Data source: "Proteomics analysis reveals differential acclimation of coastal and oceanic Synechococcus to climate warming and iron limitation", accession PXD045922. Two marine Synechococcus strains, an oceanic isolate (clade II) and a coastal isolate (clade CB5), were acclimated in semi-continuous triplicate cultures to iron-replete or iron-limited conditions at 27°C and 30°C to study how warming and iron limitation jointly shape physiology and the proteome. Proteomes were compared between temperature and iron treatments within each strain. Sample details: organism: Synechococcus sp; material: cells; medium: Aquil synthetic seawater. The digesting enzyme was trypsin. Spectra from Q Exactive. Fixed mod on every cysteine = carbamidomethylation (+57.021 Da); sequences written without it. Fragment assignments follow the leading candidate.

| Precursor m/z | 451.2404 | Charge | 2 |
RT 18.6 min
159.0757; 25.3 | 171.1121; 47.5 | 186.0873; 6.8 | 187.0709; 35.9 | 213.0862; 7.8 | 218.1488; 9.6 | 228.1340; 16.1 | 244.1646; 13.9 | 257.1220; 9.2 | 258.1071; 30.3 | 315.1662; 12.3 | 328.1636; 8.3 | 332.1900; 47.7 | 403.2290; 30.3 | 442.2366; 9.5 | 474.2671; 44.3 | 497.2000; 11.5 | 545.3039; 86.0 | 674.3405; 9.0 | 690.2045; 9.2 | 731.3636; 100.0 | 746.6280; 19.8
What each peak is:
mz,ion
218.1488,y2 +AK
332.1900,y3 +N
403.2290,y4 +A
474.2671,y5 +A
545.3039,y6 +A
674.3405,y7 +E
731.3636,y8 +G
171.1121,b2 +GL
228.1340,b3 +G
315.1662,y3-NH3
442.2366,precursor-H2O²⁺
159.0757,GE-CO internal
186.0873,AN internal
187.0709,GE internal
257.1220,AAN internal
258.1071,GEA internal
Rank 1: GLGEAAANAK - high, 99%
Calculated monoisotopic mass: 900.4665 Da
Precursor mass error: -0.3 ppm
Explained intensity: 88%
Bonds covered: 7 of 9
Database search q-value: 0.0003
Precursor neutral mass: 900.466 Da
Order not shown by the fragments: G1-L2, A9-K10